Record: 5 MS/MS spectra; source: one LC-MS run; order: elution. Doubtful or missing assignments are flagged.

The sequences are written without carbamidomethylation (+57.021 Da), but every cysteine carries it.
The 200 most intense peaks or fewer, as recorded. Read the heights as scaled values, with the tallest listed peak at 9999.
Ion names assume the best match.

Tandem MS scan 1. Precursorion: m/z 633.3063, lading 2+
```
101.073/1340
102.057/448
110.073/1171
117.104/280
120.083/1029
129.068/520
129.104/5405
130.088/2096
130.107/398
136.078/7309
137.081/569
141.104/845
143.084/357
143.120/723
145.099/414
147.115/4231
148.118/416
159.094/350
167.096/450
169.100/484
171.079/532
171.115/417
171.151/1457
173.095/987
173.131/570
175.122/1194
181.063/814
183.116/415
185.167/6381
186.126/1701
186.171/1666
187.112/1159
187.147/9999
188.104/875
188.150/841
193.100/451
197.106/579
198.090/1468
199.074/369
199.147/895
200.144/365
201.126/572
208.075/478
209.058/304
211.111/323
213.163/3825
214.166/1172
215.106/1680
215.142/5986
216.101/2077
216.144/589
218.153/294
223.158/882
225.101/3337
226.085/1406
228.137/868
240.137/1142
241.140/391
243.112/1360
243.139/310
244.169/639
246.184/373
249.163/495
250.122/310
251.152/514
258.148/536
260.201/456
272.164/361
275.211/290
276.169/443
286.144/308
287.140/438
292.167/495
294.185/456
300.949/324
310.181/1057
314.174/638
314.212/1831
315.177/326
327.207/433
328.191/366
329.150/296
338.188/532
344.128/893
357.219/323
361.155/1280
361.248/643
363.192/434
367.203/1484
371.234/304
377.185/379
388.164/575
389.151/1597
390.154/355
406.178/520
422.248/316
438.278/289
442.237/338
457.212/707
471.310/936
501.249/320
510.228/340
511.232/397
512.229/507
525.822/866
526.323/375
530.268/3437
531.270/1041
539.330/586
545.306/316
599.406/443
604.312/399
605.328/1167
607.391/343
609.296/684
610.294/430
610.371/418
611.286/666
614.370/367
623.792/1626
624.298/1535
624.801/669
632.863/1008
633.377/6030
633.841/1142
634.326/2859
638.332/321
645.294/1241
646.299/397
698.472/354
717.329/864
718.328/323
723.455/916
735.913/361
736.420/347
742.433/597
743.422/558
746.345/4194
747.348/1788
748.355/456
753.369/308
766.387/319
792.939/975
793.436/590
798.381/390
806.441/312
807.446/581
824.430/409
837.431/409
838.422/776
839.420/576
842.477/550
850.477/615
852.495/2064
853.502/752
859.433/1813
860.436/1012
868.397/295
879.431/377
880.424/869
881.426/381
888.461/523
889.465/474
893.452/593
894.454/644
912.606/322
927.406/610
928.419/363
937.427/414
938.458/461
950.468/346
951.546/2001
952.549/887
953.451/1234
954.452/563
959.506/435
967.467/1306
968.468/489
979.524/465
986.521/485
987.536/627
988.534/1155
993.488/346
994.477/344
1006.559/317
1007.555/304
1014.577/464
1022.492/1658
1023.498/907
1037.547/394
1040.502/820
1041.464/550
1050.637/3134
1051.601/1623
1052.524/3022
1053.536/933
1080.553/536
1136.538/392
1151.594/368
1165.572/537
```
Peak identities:
147.115 → y1 +K
310.181 → y2 +Y
367.203 → y3 +G
530.268 → y4 +Y
645.294 → y5 +D
746.345 → y6 +T
859.433 → y7 +L
1022.492 → y8 +Y
1136.538 → y9 +N
243.112 → b2 +QN
406.178 → b3 +Y
129.104 → y1-18
130.088 → y1-17
292.167 → y2-18
225.101 → b2-18
226.085 → b2-17
388.164 → b3-18
389.151 → b3-17
501.249 → b4-18
717.329 → b6-18
101.073 → a1
136.078 → Y immonium
130.107 → y1-18 iso1
137.081 → Y immonium iso1
148.118 → y1 iso1
390.154 → b3-17 iso1
531.270 → y4 iso1
646.299 → y5 iso1
718.328 → b6-18 iso1
747.348 → y6 iso1
748.355 → y6 iso2
860.436 → y7 iso1
1023.498 → y8 iso1
Putative peptide: QNYLTDYGYK picked at isotope +1, 99%
Molecular formula: C58H81N13O19

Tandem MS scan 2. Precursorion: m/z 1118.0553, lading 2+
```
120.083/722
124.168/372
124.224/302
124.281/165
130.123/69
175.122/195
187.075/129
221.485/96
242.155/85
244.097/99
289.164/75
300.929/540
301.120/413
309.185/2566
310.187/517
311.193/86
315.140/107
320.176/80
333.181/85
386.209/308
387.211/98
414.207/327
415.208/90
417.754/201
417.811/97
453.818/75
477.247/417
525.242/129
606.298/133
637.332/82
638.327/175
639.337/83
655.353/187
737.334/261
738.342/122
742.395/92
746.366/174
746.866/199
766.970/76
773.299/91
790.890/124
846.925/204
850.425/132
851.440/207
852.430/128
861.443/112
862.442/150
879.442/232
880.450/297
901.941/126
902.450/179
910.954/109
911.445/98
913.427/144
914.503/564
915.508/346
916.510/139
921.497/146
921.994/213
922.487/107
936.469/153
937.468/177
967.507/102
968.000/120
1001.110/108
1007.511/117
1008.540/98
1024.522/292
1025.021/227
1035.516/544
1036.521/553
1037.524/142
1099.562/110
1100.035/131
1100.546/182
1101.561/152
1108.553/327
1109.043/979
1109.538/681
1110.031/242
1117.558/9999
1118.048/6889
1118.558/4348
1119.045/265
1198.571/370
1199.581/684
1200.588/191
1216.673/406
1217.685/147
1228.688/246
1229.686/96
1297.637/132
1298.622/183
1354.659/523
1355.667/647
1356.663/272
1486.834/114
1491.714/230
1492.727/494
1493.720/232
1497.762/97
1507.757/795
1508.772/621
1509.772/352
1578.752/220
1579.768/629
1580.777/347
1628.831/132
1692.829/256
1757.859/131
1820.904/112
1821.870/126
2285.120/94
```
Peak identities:
175.122 → y1 +R
289.164 → y2 +N
477.247 → y4 +ST
606.298 → y5 +E
737.334 → y6 +M
850.425 → y7 +L
1297.637 → y11
1354.659 → y12 +G
1491.714 → y13 +H
746.366 → y13^2
1578.752 → y14 +S
187.075 → b2 +GE
301.120 → b3 +N
414.207 → b4 +I
655.353 → b6 +QL
742.395 → b7 +S
879.442 → b8 +H
936.469 → b9 +G
1035.516 → b10 +V
1198.571 → b11 +Y
901.941 → y16-17^2
525.242 → b5-17
637.332 → b6-18
638.327 → b6-17
861.443 → b8-18
913.427 → b17-18^2
386.209 → a4
1108.553 → prec-17^2
387.211 → a4 iso1
415.208 → b4 iso1
738.342 → y6 iso1
746.866 → y13^2 iso1
862.442 → b8-18 iso1
880.450 → b8 iso1
902.450 → y16-17^2 iso1
937.468 → b9 iso1
1036.521 → b10 iso1
1037.524 → b10 iso2
1199.581 → b11 iso1
1200.588 → b11 iso2
1355.667 → y12 iso1
1356.663 → y12 iso2
1492.727 → y13 iso1
1493.720 → y13 iso2
1579.768 → y14 iso1
1580.777 → y14 iso2
Putative peptide: GENIQLSHGVYGQLMESTNR picked at isotope +2, 98%
Molecular formula: C93H149N29O33S

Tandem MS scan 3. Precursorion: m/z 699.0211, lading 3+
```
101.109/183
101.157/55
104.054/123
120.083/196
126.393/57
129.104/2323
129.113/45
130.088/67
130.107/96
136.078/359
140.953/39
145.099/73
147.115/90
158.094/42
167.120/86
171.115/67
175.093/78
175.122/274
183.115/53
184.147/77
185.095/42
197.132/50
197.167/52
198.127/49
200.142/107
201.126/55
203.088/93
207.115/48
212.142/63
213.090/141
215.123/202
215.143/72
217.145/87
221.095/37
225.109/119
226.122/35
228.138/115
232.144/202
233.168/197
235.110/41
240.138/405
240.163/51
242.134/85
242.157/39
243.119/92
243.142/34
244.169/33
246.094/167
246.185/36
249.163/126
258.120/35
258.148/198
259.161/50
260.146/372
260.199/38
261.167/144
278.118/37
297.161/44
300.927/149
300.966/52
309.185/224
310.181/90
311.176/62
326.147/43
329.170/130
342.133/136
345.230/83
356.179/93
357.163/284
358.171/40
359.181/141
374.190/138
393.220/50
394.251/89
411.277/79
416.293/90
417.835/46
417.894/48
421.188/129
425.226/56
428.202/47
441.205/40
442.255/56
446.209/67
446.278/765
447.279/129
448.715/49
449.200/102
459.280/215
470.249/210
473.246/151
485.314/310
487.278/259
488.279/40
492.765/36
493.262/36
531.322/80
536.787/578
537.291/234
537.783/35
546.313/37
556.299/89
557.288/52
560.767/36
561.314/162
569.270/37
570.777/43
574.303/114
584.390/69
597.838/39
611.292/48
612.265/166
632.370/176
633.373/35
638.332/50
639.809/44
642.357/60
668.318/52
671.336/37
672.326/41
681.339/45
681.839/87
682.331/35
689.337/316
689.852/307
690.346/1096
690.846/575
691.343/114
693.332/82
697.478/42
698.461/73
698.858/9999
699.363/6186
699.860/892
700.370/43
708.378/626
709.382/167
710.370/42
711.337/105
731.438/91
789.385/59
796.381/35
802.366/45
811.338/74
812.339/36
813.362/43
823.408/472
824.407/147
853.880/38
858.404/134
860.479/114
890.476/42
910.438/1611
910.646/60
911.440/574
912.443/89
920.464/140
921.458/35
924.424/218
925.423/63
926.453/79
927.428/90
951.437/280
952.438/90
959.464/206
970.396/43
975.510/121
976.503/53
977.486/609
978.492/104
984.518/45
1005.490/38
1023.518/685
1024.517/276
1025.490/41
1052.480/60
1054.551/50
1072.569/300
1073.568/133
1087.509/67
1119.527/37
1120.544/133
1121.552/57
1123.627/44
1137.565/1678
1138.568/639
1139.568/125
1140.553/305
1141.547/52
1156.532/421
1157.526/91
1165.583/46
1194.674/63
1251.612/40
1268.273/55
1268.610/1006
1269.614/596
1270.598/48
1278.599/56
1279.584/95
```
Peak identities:
147.115 → y1 +K
246.185 → y2 +V
416.293 → y4 +GI
531.322 → y5 +N(deam)
632.370 → y6 +T
731.438 → y7 +V
860.479 → y8 +E
975.510 → y9 +D
1072.569 → y10 +P
536.787 → y10^2
235.110 → b2 +SF
811.338 → b7
924.424 → b8 +L
1120.544 → b10 +VP
129.104 → y1-18
130.088 → y1-17
1054.551 → y10-18
1005.490 → b9-18
207.115 → a2
101.109 → K immonium
104.054 → M immonium
120.083 → F immonium
130.107 → y1-18 iso1
537.291 → y10^2 iso1
633.373 → y6 iso1
812.339 → b7 iso1
925.423 → b8 iso1
1073.568 → y10 iso1
1121.552 → b10 iso1
Putative peptide: SFM(ox)DKGELVPDEVTN(deam)GIVK, 90%
Molecular formula: C91H147N21O33S
Precursor error: +10.7 ppm

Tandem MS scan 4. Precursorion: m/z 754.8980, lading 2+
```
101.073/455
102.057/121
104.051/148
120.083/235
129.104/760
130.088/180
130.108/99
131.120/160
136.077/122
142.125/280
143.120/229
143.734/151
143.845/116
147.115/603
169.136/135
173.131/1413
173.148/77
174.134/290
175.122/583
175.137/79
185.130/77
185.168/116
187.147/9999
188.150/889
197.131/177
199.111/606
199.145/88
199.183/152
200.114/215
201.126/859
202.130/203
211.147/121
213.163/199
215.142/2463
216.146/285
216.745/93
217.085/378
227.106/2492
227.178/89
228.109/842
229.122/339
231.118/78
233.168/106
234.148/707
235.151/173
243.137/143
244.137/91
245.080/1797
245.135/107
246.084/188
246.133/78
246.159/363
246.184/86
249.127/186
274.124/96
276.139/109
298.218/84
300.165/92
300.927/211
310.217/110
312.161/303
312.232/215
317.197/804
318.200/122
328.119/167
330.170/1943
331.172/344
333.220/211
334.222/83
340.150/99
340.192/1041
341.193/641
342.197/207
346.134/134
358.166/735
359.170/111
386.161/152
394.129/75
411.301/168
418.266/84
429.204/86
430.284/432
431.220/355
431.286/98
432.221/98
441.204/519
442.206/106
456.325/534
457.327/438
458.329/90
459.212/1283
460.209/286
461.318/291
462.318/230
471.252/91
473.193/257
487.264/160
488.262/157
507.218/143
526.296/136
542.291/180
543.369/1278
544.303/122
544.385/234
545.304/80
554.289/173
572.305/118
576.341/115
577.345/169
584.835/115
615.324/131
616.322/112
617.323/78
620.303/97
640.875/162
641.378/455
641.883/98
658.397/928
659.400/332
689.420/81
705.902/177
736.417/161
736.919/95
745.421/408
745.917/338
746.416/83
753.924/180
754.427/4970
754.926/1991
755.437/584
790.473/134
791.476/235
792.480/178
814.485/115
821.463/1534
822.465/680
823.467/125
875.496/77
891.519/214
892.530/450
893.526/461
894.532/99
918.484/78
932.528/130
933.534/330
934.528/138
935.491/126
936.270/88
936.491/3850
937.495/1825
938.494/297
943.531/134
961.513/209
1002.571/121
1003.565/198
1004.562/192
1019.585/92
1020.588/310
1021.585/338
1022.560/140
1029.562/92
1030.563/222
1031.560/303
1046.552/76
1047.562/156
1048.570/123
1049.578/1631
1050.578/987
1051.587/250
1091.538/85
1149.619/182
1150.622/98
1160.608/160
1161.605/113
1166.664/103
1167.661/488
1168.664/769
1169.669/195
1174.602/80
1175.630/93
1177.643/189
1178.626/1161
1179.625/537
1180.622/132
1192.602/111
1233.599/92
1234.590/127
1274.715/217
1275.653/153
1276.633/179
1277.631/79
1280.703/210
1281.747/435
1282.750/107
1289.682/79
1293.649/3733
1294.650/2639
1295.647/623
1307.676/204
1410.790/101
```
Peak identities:
175.122 → y1 +R
246.159 → y2 +A
317.197 → y3 +A
430.284 → y4 +L
543.369 → y5 +L
658.397 → y6 +D
821.463 → y7 +Y
936.491 → y8 +D
1049.578 → y9 +I
1178.626 → y10 +E
1293.649 → y11 +D
215.142 → b2 +TI
330.170 → b3 +D
459.212 → b4 +E
572.305 → b5 +I
918.484 → y8-18
1031.560 → y9-18
1160.608 → y10-18
1276.633 → y11-17
197.131 → b2-18
312.161 → b3-18
441.204 → b4-18
554.289 → b5-18
187.147 → a2
431.220 → a4
544.303 → a5
185.130 → internal-LA
199.183 → internal-LL-28
201.126 → internal-ID-28
217.085 → internal-DE-28
227.178 → internal-LL
229.122 → internal-ID
243.137 → internal-EI
245.080 → internal-DE
298.218 → internal-LLA
358.166 → internal-IDE
394.129 → internal-DYD
471.252 → internal-IDEI
473.193 → internal-DEID
507.218 → internal-IDYD
102.057 → E immonium
136.077 → Y immonium
188.150 → a2 iso1
202.130 → internal-ID-28 iso1
216.146 → b2 iso1
246.084 → internal-DE iso1
318.200 → y3 iso1
331.172 → b3 iso1
359.170 → internal-IDE iso1
431.286 → y4 iso1
432.221 → a4 iso1
442.206 → b4-18 iso1
545.304 → a5 iso1
659.400 → y6 iso1
822.465 → y7 iso1
823.467 → y7 iso2
937.495 → y8 iso1
938.494 → y8 iso2
1050.578 → y9 iso1
1051.587 → y9 iso2
1161.605 → y10-18 iso1
1179.625 → y10 iso1
1180.622 → y10 iso2
1277.631 → y11-17 iso1
1294.650 → y11 iso1
1295.647 → y11 iso2
Putative peptide: TIDEIDYDLLAAR picked at isotope +1, 99%
Molecular formula: C66H106N16O24

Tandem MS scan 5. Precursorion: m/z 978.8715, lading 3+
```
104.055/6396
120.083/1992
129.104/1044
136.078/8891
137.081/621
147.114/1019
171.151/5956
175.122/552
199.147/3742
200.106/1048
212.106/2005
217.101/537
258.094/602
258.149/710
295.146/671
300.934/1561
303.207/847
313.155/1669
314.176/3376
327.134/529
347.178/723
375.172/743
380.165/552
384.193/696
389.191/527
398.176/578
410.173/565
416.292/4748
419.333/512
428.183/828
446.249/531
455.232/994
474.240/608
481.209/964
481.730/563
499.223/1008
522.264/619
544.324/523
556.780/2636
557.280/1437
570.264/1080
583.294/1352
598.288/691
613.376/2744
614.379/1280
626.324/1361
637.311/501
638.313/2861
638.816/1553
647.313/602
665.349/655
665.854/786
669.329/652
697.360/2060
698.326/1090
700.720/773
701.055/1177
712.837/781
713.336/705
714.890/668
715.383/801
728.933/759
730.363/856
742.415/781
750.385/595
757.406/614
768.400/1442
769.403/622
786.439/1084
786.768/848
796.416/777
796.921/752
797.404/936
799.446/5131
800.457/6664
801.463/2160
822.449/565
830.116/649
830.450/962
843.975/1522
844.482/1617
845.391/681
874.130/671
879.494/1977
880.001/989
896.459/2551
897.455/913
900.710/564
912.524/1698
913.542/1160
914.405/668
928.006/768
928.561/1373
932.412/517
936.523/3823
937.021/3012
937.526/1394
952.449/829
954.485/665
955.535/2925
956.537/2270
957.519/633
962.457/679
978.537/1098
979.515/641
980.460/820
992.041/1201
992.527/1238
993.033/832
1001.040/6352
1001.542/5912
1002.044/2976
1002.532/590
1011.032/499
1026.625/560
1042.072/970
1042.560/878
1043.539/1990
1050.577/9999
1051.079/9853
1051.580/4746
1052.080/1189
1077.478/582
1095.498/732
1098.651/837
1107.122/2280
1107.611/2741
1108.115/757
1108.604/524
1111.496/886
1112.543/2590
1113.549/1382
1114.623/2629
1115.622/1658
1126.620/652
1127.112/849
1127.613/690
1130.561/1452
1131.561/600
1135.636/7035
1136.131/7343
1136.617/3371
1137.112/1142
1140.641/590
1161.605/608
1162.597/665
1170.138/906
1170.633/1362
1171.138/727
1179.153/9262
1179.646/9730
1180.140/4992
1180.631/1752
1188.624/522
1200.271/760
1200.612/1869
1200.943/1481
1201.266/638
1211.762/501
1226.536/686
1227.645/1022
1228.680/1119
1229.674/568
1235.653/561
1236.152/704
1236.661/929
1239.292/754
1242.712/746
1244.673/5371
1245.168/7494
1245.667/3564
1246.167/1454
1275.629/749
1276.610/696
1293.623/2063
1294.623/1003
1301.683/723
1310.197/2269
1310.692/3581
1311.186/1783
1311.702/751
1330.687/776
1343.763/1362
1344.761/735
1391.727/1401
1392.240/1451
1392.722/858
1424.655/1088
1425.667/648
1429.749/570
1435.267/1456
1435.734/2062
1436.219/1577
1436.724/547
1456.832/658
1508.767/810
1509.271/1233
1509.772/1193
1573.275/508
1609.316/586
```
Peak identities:
175.122 → y1 +R
613.376 → y5
742.415 → y6 +E
799.446 → y7 +G
912.524 → y8 +L
1140.641 → y10 +DL
1227.645 → y11 +S
1301.683 → y23^2
955.535 → b8
665.349 → b12^2
714.890 → b13^2 +V
796.416 → b14^2 +Y
896.459 → b16^2 +LS
1228.680 → y22-18^2
136.078 → Y immonium
137.081 → Y immonium iso1
614.379 → y5 iso1
665.854 → b12^2 iso1
796.921 → b14^2 iso1
956.537 → b8 iso1
Putative peptide: LSEQDRLLPGGYVYLSDLLGEPDILR picked at isotope +3, 70%

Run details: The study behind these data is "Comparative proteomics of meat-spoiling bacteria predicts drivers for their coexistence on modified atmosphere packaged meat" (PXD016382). The digest was prepared with trypsin. Instrument: Q Exactive HF-X, HCD.